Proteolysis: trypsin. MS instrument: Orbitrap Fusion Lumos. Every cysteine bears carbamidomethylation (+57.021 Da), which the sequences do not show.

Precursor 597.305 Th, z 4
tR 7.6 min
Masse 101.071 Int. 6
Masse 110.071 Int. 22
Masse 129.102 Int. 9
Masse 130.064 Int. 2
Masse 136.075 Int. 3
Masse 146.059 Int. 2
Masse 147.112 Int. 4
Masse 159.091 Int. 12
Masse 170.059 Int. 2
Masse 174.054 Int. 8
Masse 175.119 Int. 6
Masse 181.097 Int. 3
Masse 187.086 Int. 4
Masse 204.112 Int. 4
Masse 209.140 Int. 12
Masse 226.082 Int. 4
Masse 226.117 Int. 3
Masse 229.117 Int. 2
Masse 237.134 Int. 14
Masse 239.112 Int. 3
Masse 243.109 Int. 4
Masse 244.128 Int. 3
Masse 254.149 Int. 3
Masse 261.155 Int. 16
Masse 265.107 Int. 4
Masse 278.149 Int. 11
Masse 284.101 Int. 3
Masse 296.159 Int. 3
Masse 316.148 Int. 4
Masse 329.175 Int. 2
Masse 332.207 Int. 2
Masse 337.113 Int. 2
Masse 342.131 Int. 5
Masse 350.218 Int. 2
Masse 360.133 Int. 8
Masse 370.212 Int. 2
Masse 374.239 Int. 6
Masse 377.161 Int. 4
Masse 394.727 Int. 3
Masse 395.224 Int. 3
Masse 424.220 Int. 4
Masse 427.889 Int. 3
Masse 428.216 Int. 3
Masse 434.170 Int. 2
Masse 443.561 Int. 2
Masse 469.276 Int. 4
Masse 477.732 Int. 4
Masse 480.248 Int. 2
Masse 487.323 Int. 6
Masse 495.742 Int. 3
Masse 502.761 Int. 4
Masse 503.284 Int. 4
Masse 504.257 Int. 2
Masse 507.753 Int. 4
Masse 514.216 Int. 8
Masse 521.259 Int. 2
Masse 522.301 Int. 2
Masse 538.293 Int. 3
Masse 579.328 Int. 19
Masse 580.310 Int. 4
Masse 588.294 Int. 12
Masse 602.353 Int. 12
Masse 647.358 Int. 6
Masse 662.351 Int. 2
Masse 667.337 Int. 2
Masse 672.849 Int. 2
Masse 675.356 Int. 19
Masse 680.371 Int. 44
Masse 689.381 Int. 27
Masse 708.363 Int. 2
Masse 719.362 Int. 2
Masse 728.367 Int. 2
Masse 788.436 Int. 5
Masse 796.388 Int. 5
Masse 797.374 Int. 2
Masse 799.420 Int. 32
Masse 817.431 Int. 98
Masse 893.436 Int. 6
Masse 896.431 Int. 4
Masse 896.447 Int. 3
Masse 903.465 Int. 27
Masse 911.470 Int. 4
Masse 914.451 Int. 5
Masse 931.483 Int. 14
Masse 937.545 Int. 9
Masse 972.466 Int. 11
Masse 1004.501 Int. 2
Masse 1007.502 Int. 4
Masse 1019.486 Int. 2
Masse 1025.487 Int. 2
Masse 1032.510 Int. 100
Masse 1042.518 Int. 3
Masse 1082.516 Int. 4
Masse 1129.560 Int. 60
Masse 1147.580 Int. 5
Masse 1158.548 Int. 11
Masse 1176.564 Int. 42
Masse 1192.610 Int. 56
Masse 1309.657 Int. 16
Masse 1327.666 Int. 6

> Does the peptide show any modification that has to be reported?
No.

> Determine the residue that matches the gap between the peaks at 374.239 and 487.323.
Difference 113.084, in line with leucine or isoleucine (L/I) (residue mass 113.084).

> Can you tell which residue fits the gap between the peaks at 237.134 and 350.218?
That is a gap of 113.084, so it matches leucine or isoleucine (L/I) (residue mass 113.084).

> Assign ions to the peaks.
mz,ion
147.112,y1
261.155,y2
374.239,y3
487.323,y4
602.353,y5
689.381,y6
817.431,y7
931.483,y8
237.134,b2
350.218,b3
538.293,b5
675.356,b6
788.436,b7
394.727,b7++
903.465,b8
1032.510,b9
1129.560,b10
1327.666,b12
728.367,b13++
129.102,y1-H2O
244.128,y2-NH3
914.451,y8-NH3
1042.518,y9-NH3
332.207,b3-H2O
329.175,b6-H2O++
507.753,b9-H2O++
1309.657,b12-H2O
719.362,b13-H2O++
209.140,a2
647.358,a6
229.117,internal-ID
243.109,internal-QN
278.149,internal-PPT-H2O
296.159,internal-PPT
316.148,internal-SDL
342.131,internal-DEP
424.220,internal-PPTQ
101.071,imm Q
110.071,imm H

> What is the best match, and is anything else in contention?
1) HVLTSHIDEPPTQNQSDLLNK, 99%

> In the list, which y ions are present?
y1, y2, y3, y4, y5, y6, y7 and y8.

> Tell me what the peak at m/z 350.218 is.
The annotation at m/z 350.218 is b3, which stands for the first 3 residues (HVL), charge 1+.

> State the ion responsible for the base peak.
m/z 1032.510 = b9; the first 9 residues (HVLTSHIDE), charge 1+.